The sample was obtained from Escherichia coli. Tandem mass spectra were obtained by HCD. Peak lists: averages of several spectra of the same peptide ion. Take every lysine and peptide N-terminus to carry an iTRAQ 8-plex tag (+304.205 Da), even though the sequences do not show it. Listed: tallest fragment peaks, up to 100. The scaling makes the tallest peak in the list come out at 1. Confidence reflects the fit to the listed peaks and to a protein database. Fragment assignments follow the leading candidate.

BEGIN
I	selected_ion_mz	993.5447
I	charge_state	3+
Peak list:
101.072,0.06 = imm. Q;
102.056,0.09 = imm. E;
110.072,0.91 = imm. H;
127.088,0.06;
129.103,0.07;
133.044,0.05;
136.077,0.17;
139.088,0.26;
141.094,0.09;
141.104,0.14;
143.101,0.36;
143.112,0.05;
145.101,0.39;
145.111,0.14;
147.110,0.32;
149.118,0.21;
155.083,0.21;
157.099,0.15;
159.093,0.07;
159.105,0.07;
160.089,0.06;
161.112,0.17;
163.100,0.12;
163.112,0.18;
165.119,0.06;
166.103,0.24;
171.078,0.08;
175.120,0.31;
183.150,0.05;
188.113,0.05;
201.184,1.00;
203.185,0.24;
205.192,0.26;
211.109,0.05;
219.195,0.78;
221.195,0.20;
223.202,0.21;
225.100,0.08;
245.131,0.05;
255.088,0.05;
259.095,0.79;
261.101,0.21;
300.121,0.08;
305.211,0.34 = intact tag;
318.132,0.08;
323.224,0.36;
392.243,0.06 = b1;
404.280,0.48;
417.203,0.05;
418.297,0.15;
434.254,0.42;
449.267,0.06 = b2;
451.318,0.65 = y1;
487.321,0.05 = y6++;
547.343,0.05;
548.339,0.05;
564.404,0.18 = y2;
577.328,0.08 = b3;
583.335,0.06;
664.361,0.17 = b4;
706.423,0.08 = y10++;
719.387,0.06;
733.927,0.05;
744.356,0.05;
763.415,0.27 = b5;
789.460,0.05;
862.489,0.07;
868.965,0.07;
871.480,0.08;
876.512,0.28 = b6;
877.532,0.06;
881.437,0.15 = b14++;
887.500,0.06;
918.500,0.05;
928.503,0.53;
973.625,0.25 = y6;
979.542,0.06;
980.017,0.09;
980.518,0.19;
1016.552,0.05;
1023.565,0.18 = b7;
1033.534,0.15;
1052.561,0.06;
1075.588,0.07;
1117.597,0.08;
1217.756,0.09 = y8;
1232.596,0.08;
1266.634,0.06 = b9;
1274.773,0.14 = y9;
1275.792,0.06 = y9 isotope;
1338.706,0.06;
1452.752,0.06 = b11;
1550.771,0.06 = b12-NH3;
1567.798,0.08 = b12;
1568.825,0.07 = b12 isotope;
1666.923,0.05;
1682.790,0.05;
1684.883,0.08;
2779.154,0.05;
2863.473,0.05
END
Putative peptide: SGQSVIFNESVDHGPFPLAQLK
Assignment confidence: firm, 99%
Mods: only the fixed ones
Formula: C121[13C]14H212N34[15N]2O39
Calculated mass: 2977.6123 Da
Source protein: Protein YdgA (ydgA, P77804)
Position in protein: 86-107